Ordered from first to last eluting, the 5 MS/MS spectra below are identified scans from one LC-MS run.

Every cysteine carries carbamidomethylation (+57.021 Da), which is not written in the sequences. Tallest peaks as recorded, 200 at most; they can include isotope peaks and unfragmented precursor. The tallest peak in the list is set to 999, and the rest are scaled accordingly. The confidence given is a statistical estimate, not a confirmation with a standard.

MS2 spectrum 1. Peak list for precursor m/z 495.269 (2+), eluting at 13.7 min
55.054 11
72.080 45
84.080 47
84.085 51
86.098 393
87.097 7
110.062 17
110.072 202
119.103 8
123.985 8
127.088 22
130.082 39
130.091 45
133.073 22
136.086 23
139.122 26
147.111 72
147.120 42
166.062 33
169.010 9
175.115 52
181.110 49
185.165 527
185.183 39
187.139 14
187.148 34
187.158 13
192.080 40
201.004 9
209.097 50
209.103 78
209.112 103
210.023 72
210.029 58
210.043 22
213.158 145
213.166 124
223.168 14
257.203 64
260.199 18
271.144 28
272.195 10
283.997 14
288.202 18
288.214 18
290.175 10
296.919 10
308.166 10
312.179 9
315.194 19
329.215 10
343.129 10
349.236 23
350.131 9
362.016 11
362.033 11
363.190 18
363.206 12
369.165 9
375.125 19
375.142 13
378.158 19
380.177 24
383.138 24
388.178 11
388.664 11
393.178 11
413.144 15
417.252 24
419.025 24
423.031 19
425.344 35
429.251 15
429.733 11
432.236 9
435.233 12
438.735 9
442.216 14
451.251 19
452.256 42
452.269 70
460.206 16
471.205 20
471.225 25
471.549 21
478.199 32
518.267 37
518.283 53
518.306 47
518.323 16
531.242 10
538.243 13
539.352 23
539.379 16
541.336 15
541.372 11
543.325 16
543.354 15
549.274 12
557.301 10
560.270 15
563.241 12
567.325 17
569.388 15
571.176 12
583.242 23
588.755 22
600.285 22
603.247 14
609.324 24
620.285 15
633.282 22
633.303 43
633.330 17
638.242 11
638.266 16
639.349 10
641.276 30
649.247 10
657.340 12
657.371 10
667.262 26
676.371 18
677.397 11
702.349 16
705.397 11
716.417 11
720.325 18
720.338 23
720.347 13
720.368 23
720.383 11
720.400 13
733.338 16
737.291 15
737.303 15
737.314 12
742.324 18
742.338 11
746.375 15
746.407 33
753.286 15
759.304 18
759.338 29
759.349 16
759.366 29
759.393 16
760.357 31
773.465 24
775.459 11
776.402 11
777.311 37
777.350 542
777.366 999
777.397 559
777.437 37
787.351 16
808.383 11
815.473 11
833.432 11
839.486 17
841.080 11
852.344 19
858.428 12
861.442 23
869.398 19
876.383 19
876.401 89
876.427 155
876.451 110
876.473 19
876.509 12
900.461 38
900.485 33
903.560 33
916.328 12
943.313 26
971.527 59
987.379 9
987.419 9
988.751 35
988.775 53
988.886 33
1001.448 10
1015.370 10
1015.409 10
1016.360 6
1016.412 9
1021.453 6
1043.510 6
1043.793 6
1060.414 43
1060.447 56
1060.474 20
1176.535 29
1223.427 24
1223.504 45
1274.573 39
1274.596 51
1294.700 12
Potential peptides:
  IVGSDTELR (confidence 99%)
Protein: ATP synthase subunit delta (atpH, A0A927BMF0)
Ions assigned:
72.080 → immonium V
86.098 → immonium L/I
175.115 → y1
185.165 → a2
213.158 → b2
288.202 → y2
380.177 → y7-H2O^2+
417.252 → y3
518.283 → y4
633.303 → y5
702.349 → y6-H2O
720.338 → y6
759.366 → y7-H2O
760.357 → y7-NH3
777.366 → y7
858.428 → y8-H2O
876.451 → y8

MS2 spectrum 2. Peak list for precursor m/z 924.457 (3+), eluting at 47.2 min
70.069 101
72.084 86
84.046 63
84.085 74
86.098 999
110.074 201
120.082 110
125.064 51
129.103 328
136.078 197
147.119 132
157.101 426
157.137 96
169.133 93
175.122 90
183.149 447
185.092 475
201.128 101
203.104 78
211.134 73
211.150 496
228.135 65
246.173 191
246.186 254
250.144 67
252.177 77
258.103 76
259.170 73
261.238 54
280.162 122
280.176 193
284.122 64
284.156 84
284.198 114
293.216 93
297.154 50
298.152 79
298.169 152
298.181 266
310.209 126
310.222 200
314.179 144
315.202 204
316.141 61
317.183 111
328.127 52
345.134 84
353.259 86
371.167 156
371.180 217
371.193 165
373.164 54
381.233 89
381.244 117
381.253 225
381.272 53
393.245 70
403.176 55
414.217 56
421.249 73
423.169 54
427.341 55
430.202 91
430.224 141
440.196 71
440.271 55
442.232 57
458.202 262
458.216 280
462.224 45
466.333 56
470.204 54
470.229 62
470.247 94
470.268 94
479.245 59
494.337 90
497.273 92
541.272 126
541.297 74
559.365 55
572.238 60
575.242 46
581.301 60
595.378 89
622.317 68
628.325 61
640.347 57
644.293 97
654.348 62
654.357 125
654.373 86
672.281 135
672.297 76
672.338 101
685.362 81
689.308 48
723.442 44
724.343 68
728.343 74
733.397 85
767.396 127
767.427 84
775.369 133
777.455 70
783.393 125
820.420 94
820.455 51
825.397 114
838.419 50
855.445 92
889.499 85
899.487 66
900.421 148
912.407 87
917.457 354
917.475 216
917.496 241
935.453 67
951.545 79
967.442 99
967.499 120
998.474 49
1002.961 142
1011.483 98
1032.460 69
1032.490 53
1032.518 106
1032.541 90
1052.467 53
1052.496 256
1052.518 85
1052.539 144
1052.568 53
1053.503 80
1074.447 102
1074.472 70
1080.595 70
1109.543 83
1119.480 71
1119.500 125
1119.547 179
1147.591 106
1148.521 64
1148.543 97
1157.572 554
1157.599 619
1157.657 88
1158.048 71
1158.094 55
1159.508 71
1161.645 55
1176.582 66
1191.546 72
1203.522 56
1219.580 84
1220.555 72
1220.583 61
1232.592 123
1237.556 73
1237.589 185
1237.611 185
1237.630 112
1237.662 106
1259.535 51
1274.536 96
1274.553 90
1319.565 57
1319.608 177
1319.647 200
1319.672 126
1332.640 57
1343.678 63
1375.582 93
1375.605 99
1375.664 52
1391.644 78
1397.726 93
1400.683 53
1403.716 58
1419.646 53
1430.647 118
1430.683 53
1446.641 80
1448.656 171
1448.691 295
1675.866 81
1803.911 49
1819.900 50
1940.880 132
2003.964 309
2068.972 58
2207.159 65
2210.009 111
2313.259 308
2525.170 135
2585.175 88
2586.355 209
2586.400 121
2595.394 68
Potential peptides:
  SPICPIVALEATAESLSDVREDGDVK (confidence 90%)
Protein: PTS glucose transporter subunit IIA (D3105_30360, A0A423URF8)
Ions assigned:
72.084 → immonium V
84.046 → immonium E-H2O
86.098 → immonium L/I
129.103 → y1-H2O
157.101 → a2
185.092 → b2
246.186 → y2
280.162 → b3-H2O
284.198 → int(IVA)
298.181 → b3
381.253 → int(PIVA)
440.196 → b4-H2O
458.202 → b4
470.247 → int(CPIV)
494.337 → int(PIVAL)
644.293 → y6-H2O
767.427 → b7
820.455 → b8-H2O
917.475 → y8
951.545 → b9
1032.490 → y9
1052.539 → y20^2+
1080.595 → b10
1119.547 → y10
1157.599 → y22^2+
1158.094 → y22^2+ isotope
1232.592 → y11
1237.611 → y23^2+
1319.647 → y12
1430.683 → y13-H2O
1448.691 → y13

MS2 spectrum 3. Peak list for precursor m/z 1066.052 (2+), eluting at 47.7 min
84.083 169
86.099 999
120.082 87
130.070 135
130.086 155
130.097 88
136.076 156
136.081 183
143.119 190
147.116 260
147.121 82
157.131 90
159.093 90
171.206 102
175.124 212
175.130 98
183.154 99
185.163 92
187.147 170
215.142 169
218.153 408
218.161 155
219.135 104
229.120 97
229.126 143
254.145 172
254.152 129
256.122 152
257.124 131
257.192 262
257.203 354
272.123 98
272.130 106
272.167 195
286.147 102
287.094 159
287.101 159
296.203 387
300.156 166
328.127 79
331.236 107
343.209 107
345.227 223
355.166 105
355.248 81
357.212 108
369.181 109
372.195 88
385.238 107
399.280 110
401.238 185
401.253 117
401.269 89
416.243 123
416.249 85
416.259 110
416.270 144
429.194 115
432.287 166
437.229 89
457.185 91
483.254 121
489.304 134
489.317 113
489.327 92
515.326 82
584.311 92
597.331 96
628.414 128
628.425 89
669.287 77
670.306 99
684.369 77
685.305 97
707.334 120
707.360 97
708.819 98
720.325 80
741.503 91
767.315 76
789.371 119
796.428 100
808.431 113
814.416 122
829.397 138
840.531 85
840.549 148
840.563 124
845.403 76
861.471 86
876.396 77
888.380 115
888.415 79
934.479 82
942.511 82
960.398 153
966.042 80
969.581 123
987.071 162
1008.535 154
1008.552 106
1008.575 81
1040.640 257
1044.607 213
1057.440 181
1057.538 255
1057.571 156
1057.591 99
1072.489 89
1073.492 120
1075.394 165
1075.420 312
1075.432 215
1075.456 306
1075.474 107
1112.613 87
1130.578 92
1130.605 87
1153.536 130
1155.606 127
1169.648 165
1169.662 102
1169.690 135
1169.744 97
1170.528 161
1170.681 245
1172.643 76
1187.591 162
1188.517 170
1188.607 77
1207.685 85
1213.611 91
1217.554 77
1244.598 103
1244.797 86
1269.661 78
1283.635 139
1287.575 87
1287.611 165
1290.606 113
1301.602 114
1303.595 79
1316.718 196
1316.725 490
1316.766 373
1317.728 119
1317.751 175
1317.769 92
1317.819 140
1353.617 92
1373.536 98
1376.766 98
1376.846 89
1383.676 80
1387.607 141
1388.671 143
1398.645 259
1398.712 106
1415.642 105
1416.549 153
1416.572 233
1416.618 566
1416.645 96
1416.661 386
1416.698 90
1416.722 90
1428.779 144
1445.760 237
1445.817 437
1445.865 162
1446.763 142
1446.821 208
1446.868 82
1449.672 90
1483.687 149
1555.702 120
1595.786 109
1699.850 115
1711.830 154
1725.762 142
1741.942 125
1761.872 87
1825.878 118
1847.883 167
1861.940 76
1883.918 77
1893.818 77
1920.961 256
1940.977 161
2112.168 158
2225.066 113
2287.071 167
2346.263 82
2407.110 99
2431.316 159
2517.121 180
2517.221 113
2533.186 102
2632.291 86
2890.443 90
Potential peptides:
  DNGIGMTRDDLVELIGTIAK (confidence 90%)
Protein: Chaperone protein HtpG (htpG, A0ABN8V391)
Ions assigned:
84.083 → immonium K-NH3
86.099 → immonium L/I
130.086 → y1-NH3
147.116 → y1
218.153 → y2
287.101 → b3
331.236 → y3
432.287 → y4
489.304 → y5
708.819 → b13^2+
845.403 → b8
942.511 → y18-H2O^2+
1008.535 → y19^2+
1057.440 → b10-H2O
1057.538 → precursor-NH3^2+
1075.456 → b10
1170.528 → b11-H2O
1188.517 → b11
1287.611 → b12
1398.645 → b13-H2O
1416.661 → b13
1699.850 → b16

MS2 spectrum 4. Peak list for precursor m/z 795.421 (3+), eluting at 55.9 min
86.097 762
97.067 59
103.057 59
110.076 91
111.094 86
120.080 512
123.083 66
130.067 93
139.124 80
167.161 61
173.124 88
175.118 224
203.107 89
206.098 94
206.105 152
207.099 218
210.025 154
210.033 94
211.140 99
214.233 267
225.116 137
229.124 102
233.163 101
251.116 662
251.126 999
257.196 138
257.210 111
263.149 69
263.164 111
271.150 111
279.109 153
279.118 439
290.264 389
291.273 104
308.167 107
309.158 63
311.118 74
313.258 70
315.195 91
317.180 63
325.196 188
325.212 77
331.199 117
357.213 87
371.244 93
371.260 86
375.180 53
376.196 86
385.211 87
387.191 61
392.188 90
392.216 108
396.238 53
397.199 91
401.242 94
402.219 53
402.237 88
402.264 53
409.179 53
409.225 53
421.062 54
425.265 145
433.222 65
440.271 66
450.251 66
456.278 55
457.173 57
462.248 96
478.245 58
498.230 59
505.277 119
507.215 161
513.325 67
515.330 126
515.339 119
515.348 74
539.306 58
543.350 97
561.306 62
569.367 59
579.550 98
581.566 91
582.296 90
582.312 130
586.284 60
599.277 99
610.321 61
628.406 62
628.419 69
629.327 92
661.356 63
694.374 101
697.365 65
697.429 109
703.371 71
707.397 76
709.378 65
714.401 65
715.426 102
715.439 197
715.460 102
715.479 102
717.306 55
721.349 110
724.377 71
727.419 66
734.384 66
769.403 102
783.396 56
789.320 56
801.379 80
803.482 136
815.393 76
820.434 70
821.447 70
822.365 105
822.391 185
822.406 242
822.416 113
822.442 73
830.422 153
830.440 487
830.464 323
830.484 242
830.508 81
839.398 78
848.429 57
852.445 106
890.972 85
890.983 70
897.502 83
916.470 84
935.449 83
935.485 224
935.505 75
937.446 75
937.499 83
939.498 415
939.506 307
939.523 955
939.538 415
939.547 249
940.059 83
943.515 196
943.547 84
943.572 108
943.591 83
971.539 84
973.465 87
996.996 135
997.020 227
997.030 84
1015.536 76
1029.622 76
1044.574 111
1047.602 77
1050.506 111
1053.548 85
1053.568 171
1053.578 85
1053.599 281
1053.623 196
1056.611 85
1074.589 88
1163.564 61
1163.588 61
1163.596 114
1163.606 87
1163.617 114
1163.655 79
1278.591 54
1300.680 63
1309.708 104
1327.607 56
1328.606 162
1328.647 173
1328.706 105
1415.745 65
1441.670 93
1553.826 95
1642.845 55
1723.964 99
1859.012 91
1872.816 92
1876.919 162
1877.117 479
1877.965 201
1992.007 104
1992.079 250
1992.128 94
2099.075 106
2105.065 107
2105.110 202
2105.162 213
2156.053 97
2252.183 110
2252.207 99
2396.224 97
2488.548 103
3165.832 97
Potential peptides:
  MFLDPARPGVEDLIDSIIAGVR (confidence 90%)
Protein: GMP reductase (guaB1, A0ABN8V446)
Ions assigned:
86.097 → immonium L/I
120.080 → immonium F
175.118 → y1
251.126 → a2
279.118 → b2
325.196 → int(PAR)
385.211 → y4-NH3
402.237 → y4
507.215 → b4
515.330 → y5
628.406 → y6
697.429 → y7-H2O
715.439 → y7
721.349 → b13^2+
769.403 → b14-NH3^2+
830.464 → y8
890.983 → y17^2+
935.485 → b17^2+
939.523 → y18^2+
943.572 → y9
997.020 → y19^2+
1044.574 → y20-H2O^2+
1053.568 → y20^2+
1300.680 → y12
1328.647 → b12
1553.826 → y15

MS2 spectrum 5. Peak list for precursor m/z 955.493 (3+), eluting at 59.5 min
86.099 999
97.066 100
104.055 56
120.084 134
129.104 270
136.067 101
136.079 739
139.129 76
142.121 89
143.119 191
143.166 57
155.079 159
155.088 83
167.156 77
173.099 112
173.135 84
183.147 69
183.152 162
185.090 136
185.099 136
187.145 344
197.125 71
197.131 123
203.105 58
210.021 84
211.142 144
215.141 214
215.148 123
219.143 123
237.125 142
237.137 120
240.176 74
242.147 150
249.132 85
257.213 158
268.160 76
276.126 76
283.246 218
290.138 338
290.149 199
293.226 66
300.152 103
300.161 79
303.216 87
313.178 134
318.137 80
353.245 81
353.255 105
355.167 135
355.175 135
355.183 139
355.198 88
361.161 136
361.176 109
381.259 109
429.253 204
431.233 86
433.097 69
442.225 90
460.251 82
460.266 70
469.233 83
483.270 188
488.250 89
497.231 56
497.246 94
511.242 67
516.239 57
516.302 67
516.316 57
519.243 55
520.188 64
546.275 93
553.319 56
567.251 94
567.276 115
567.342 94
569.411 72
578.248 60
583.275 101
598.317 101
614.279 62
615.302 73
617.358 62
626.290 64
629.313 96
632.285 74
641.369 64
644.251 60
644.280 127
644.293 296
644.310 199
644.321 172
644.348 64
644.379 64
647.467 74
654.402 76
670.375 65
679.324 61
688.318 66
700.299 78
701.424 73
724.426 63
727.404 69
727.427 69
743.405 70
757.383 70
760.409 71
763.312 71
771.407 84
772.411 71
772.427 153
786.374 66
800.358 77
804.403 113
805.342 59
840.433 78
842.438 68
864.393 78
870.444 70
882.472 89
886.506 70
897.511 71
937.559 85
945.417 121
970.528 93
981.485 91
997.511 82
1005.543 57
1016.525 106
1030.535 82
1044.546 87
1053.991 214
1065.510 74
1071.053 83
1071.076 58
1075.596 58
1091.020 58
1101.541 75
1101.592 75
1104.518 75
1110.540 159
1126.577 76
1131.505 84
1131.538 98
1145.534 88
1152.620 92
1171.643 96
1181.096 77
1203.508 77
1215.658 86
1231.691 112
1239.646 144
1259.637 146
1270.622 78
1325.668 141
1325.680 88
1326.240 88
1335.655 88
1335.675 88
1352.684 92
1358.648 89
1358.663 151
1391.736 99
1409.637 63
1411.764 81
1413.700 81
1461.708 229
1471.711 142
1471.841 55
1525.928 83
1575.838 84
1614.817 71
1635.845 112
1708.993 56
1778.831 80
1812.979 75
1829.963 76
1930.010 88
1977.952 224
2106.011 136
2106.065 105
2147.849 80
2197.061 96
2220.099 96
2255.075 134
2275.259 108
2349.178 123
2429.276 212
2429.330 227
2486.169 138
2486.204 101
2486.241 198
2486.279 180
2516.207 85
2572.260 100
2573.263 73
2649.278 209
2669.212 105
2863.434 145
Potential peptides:
  ITYGPLLQFALADAMKDMLKPWAPSS (confidence 90%)
Protein: Probable carboxyvinyl-carboxyphosphonate phosphorylmutase (EC) (SGL43_04152, A0ABM9H0J6)
Ions assigned:
86.099 → immonium L/I
104.055 → immonium M
120.084 → immonium F
136.079 → immonium Y
187.145 → a2
197.131 → b2-H2O
215.141 → b2
290.138 → y3
355.175 → int(PWA)
361.176 → y4
431.233 → int(YGPL)
483.270 → int(KPWA)
626.290 → y6-H2O
644.310 → y6
886.506 → b8
981.485 → b18-H2O^2+
1016.525 → y9
1101.541 → y20-H2O^2+
1131.538 → y10
1215.658 → y22^2+
1259.637 → y11
1325.680 → y24^2+
1461.708 → y13
2220.099 → y20
2486.279 → b22-H2O

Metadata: Species of origin: Streptomyces globisporus. Streptomyces isolates from the rhizosphere of wild medicinal plants are screened for novel bioactive compounds, with shotgun proteomics used to support discovery and characterization. Isolates were grown in ISP-4 broth for three days and their intracellular proteins were profiled. Conditions of this sample: material: mycelium; setting: rhizosphere isolate of wild medicinal plants; medium: ISP-4 broth; time: 3 days growth; extract: intracellular proteins, tryptic digest. The protein sample was treated with trypsin for digestion. The data come from TripleTOF 5600.